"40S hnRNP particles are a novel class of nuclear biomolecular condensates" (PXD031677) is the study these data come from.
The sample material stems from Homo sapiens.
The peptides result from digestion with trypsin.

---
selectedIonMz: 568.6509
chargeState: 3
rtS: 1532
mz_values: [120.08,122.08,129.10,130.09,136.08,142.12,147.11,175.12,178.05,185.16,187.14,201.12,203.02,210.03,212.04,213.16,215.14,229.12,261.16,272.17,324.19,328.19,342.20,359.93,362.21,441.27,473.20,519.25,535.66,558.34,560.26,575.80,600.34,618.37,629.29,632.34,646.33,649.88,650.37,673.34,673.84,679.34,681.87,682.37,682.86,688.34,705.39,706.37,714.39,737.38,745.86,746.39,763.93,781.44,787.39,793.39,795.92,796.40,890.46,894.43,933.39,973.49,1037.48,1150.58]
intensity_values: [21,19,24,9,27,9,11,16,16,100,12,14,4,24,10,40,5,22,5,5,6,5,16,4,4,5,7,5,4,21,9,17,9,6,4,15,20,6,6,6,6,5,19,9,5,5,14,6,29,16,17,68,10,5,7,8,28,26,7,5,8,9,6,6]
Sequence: IVEVLLM(ox)KDRETNK
Confidence: 99%
Chemical formula: C73H130N20O24S; Theoretical neutral mass: 1702.9288 Da; Error: +1.2 ppm; Share of listed intensity explained: 56%; Cleavages seen: 10 of 13; Observed mass: 1702.931 Da; Residues the ladder does not order: K8-E11
Matched peaks: 129.10 y1-H2O, 130.09 y1-NH3, 147.11 y1, 185.16 a2, 201.12 VE-CO internal, 213.16 b2, 229.12 VE internal, 261.16 y2, 324.19 b3-H2O, 328.19 VEV internal, 342.20 b3, 362.21 y3, 441.27 b4, 519.25 y8++, 575.80 y9++, 600.34 y10-CH4SO++, 632.34 y10++, 649.88 y11-CH4SO++, 681.87 y11++, 714.39 y12-CH4SO++, 737.38 y12-H2O++, 746.39 y12++, 763.93 y13-CH4SO++, 795.92 y13++, 890.46 y7, 1150.58 y9